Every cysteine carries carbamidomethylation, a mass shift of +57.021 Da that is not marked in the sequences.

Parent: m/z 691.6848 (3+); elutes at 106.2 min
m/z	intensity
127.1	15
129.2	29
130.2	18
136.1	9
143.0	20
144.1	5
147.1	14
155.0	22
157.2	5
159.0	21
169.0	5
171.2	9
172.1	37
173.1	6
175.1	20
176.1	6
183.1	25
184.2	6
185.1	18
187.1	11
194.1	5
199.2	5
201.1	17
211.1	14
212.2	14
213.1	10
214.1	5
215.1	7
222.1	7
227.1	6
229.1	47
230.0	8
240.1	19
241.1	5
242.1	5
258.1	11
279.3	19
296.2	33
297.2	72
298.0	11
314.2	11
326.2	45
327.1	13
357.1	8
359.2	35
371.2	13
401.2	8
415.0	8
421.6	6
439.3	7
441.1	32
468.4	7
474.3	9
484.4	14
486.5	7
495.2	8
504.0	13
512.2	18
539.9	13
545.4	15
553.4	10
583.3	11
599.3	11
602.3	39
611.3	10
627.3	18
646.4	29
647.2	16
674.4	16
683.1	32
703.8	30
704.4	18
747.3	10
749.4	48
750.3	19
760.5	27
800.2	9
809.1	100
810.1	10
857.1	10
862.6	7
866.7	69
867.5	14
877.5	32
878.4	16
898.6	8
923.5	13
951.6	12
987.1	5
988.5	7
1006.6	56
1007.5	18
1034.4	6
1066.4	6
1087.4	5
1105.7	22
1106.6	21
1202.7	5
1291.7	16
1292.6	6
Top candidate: GNGIDPLDWVEKFGADALR (prob. 0.99)
PTMs: none
Share of listed intensity explained: 50%
Cleavages seen: 16 of 18
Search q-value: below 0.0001
Source protein: Valine--tRNA ligase (valS, I7G5N8)
Organism: Mycolicibacterium smegmatis
Marked peaks: 809.1 (y14++) | 866.7 (y15++) | 1006.6 (y9) | 749.4 (y7) | 229.1 (b3) | 602.3 (y6) | 172.1 (b2) | 359.2 (y3) | 877.5 (y8) | 703.8 (y12++) | 646.4 (y11++) | 760.5 (y13++) | 155.0 (b2-NH3) | 1105.7 (y10) | 159.0 (Imm-W) | 175.1 (y1) | 750.3 (y7 M+1) | 1007.5 (y9 M+1) | 201.1 (a3) | 1291.7 (y11) | 878.4 (y8 M+1) | 545.4 (y5) | 211.1 (b3-H2O) | 923.5 (y16++) | 504.0 (y9++) | 539.9 (y14+++) | 951.6 (y17++) | 314.2 (a4) | 599.3 (b11++) | 553.4 (y10++) | 474.3 (y4) | 988.5 (y9-H2O) | 1292.6 (y11 M+1) | 157.2 (y1-H2O)

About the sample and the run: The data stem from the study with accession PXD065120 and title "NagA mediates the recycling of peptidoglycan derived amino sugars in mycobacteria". The sample comes from Mycolicibacterium smegmatis. The sample: material: whole cells; medium: Middlebrook 7H9; time: mid-exponential phase (OD600 0.8); genotype: nagA deletion mutant. The proteins underwent trypsin digestion. Recorded on Orbitrap Fusion. Low-resolution MS/MS; allow 0.5 m/z on fragment masses.